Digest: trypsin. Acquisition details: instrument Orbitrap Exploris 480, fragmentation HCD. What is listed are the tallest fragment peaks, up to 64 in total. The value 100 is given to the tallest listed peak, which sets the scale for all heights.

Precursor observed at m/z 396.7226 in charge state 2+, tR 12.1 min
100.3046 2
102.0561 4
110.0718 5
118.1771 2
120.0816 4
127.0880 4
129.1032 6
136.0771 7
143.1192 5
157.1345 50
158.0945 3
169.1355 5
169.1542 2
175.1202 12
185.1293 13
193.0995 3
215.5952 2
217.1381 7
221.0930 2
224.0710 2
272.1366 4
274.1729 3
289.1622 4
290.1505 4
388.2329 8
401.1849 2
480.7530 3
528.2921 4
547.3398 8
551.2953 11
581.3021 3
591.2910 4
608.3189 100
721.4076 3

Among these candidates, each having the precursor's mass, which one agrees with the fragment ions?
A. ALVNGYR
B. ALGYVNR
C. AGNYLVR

B
Matched b and y fragment ions: 4 for A, 7 for B and 2 for C.

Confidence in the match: very strong
Matched peaks: 175.1202 y1 +R, 289.1622 y2 +N, 388.2329 y3 +V, 551.2953 y4 +Y, 608.3189 y5 +G, 721.4076 y6 +L, 185.1293 b2 +AL, 158.0945 y1-NH3, 272.1366 y2-NH3, 591.2910 y5-NH3, 157.1345 a2, 193.0995 internal GY-CO, 221.0930 internal GY, 136.0771 immonium Y